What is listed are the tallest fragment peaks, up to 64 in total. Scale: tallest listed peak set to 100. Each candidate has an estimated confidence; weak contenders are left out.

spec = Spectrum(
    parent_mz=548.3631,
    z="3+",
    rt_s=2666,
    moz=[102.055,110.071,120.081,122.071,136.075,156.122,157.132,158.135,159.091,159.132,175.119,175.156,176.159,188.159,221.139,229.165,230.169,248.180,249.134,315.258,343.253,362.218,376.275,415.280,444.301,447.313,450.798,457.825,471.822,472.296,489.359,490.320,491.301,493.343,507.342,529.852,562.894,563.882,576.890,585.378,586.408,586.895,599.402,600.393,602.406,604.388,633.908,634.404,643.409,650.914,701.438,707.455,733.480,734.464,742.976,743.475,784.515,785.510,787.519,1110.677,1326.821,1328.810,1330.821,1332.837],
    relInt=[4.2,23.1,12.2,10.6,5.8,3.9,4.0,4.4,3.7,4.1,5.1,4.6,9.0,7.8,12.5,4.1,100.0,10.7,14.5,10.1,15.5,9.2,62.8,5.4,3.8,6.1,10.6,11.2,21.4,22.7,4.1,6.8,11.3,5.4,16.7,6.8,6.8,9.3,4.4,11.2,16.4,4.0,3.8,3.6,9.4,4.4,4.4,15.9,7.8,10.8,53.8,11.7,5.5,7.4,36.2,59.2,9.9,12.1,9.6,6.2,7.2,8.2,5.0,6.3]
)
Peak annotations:
  102.055 imm. E
  230.169 tag ion
  315.258 a1
  343.253 b1
  376.275 y1
  444.301 a2
  471.822 b4^2+
  472.296 b2
  491.301 y2
  529.852 y5^2+
  576.890 b6^2+
  585.378 b3
  600.393 internal ELK[+229.1629]
  604.388 y3
  634.404 b7^2+
  650.914 y7^2+
  701.438 y4
Peptide matches:
1. [+229.1629]-LELK[+229.1629]PIDK[+229.1629] (confidence 0.99)
Modifications: a TMT 6/10/11-plex tag on the N-terminus, a TMT 6/10/11-plex tag on K4 and a TMT 6/10/11-plex tag on K8
Chemical formula: C68[13C]12H138N13[15N]3O19
Intensity explained: 44%
Protein match: Neogenin (NEO1, Q92859)
Location: 1170-1177

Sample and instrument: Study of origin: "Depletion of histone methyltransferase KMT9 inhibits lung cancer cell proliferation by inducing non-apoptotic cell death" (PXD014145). Derived from Homo sapiens. Recorded for this sample: strain: A549; material: cells; time: 3 days after transfection; medium: DMEM with 10% fetal calf serum; mixed conditions: siControl and siKMT9alpha knock-down, 4 replicates each. Protease used: trypsin. Fragmentation was carried out by HCD, with Q Exactive as the instrument.